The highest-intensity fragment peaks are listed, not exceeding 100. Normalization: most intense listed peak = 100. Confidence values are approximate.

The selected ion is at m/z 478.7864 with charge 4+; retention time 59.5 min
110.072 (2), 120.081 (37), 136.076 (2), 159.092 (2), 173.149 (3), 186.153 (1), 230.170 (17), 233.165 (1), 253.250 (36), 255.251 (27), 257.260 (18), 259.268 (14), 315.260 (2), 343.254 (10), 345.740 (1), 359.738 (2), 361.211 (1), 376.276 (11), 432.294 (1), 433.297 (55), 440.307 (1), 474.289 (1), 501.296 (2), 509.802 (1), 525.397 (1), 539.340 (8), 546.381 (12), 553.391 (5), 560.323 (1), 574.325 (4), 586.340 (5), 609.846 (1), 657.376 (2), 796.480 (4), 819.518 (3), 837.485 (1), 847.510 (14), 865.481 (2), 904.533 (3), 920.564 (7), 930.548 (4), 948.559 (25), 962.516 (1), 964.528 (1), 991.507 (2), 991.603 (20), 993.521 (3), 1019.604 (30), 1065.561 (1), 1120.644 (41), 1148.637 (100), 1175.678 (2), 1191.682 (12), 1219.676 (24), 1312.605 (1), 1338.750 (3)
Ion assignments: 1148.637 = b6; 433.297 = y2; 1120.644 = a6; 120.081 = imm F; 1019.604 = b5; 948.559 = b4; 1219.676 = b7; 991.603 = a5; 230.170 = tag ion; 847.510 = b3; 546.381 = y3; 1191.682 = a7; 376.276 = y1; 920.564 = a4; 930.548 = b4-H2O; 819.518 = a3; 501.296 = b5-H2O 2+; 359.738 = b2 2+; 361.211 = b1
Proposed sequence: (+229.16)-MK(+229.16)ETAEAFLGK(+229.16) (99%)
Elemental formula: C78[13C]12H149N16[15N]3O23S
Monoisotopic mass: 1911.1108 Da
Error: +3.0 ppm
Matched intensity: 70%
Backbone bonds with an ion: 10 of 10
Precursor neutral mass: 1911.116 Da

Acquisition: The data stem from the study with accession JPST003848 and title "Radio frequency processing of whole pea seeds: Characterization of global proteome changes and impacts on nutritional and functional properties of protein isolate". The biological source of the sample is Lathyrus oleraceus subsp. oleraceus. The enzyme used for digestion was trypsin. Instrument = Q Exactive.